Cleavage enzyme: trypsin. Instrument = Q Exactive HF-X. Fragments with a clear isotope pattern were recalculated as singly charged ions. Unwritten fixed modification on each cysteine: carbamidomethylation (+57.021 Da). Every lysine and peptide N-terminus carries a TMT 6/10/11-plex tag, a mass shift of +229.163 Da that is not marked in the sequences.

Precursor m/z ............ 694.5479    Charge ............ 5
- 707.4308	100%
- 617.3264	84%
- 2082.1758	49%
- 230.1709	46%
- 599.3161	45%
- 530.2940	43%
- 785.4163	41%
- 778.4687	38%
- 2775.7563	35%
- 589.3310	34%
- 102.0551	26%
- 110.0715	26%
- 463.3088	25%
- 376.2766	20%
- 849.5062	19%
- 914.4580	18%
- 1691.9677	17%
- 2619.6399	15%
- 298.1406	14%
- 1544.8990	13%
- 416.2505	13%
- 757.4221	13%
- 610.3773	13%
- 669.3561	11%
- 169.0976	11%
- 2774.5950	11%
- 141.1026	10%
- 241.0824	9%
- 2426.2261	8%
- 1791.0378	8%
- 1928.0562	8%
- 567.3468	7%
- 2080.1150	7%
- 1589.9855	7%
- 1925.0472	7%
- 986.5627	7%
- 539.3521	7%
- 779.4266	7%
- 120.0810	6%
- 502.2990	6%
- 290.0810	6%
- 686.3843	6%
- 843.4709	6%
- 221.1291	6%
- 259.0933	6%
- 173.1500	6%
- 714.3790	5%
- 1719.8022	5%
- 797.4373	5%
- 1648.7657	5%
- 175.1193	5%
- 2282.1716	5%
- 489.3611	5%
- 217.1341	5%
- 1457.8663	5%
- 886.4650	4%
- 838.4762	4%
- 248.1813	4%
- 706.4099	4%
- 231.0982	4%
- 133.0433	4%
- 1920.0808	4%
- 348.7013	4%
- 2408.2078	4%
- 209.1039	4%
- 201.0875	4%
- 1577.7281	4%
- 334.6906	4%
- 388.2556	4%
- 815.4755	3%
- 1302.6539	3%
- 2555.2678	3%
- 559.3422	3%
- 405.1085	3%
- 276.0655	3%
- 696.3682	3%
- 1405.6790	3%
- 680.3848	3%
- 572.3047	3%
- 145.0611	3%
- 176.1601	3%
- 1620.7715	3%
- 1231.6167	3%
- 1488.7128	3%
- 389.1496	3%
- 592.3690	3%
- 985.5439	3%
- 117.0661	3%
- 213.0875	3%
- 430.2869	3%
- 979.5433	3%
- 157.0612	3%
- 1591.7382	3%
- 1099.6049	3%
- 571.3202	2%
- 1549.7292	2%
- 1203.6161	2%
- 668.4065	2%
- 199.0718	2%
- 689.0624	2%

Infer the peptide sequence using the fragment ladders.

With a charge of 5+, the precursor at m/z 694.5479 amounts to 3467.703 Da as a neutral molecule.

Here is the y series, read from the C-terminus and starting from water plus a proton (19.018):
y1 376.2766: +357.2588 = K(+229.16)
y2 463.3088: +87.0322 = S
y3 610.3773: +147.0685 = F
y4 707.4308: +97.0535 = P
y5 778.4687: +71.0379 = A
y6 849.5062: +71.0375 = A
y7 986.5627: +137.0565 = H
y9 1457.8663: +471.3036 = possibly K(+229.16) + N
y10 1544.8990: +87.0327 = S
y11 1691.9677: +147.0687 = F
y12 1791.0378: +99.0701 = V
y13 1920.0808: +129.0430 = E
y14 2080.1150: +160.0342 = C(+57.02)
y16 2282.1716: +202.0566 = possibly D + S
y18 2426.2261: +144.0545 = possibly G + S
y19 2555.2678: +129.0417 = E
MH+ - last y ion: 913.44 = a gap (residues unknown)

Here is the b series, read from the N-terminus and starting from a proton (1.007):
b1 416.2505: +415.2432 = W with the terminal +229.16
b2 530.2940: +114.0435 = N
b3 617.3264: +87.0324 = S
b4 714.3790: +97.0526 = P
b5 785.4163: +71.0373 = A
b6 914.4580: +129.0417 = E

That gives WNSPAEE<gap 144.0545><gap 202.0566>CEVFS<gap 471.3036>HAAPFSK; these steps do not settle the rest.

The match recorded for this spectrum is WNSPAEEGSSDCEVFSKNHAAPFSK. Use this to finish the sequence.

144.0545 = GS (calculated 144.053)
202.0566 = SD (calculated 202.059)
471.3036 = K(tmt)N (calculated 471.301)
Total: 3467.702 Da calculated, 3467.703 Da from the precursor.

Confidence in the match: firm, 99%
Ion assignments:
707.4308  y4
617.3264  b3
230.1709  tag ion
599.3161  b3-H2O
530.2940  b2
785.4163  b5
778.4687  y5
589.3310  a3
102.0551  immonium E
110.0715  immonium H
463.3088  y2
376.2766  y1
849.5062  y6
914.4580  b6
1691.9677  y11
298.1406  internal PAE
1544.8990  y10
416.2505  b1
757.4221  a5
610.3773  y3
169.0976  internal PA
141.1026  internal PA-CO
241.0824  internal EE-H2O
2426.2261  y18
1791.0378  y12
2080.1150  y14
986.5627  y7
120.0810  immonium F
502.2990  a2
290.0810  internal CE
686.3843  a4
259.0933  internal EE
714.3790  b4
2282.1716  y16
1457.8663  y9
886.4650  a6
706.4099  internal FSKN
231.0982  internal EE-CO
133.0433  immonium C(cam)
1920.0808  y13
2408.2078  y18-H2O
209.1039  internal HA
201.0875  internal AE
388.2556  a1
2555.2678  y19
559.3422  internal SKN
405.1085  internal DCE
276.0655  internal DC
696.3682  b4-H2O
145.0611  internal GS
389.1496  internal CEV
592.3690  y3-H2O
117.0661  internal GS-CO